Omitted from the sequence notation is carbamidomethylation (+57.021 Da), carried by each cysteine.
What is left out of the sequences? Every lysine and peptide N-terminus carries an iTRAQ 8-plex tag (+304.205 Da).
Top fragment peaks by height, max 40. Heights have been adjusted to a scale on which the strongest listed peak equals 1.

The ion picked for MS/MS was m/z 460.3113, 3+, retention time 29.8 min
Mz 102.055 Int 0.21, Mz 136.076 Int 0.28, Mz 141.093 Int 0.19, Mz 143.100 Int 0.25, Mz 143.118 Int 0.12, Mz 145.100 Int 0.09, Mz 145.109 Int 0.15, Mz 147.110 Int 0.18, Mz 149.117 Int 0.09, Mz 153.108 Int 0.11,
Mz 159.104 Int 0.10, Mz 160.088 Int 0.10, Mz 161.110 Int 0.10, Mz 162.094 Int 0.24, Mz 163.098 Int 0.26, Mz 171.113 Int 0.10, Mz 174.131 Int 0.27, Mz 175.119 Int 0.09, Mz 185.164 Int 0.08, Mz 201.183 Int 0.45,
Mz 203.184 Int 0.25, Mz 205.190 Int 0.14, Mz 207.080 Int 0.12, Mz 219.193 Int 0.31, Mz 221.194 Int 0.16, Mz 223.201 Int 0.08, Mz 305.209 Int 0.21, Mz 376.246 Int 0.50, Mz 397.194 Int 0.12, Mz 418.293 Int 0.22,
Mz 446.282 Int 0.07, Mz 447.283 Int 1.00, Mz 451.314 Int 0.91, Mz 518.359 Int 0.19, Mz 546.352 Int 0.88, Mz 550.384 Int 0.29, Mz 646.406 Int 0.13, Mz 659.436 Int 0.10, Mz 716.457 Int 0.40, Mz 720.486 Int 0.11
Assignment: AAVIGLVK [0.99]
Molecular formula: C50[13C]14H115N15[15N]2O15 | Theoretical neutral mass: 1377.9169 Da | Mass error: -3.5 ppm | Cleavages seen: 7 of 7 | Source protein: PHA-specific acetoacetyl-CoA reductase (phaB, B0JWU0) | Protein's organism: Microcystis aeruginosa | Precursor neutral mass: 1377.912 Da | Residues whose order the peaks leave open: none
Fragment ions: 143.118 = int(AV-CO) | 171.113 = int(AV) | 305.209 = cleaved tag | 376.246 = b_1+ | 447.283 = b_2+ | 451.314 = y_1+ | 518.359 = a_3+ | 546.352 = b_3+ | 550.384 = y_2+ | 659.436 = b_4+ | 716.457 = b_5+ | 720.486 = y_4+

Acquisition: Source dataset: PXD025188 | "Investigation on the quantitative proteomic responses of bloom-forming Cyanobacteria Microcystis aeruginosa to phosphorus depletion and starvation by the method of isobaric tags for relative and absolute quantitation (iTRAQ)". The sample is from Microcystis aeruginosa. Experimental condition: strain: FACHB-905; material: cells; medium: BG-11 with varied phosphorus; time: 7 days; mixed conditions: phosphorus 5.4 mg/L (2 replicates), 0.054 mg/L (3 replicates), 0 mg/L (3 replicates); fraction: SCX fraction 6. Protease for the digest: trypsin. The measurements used Q Exactive HF as the mass spectrometer and HCD for fragmentation.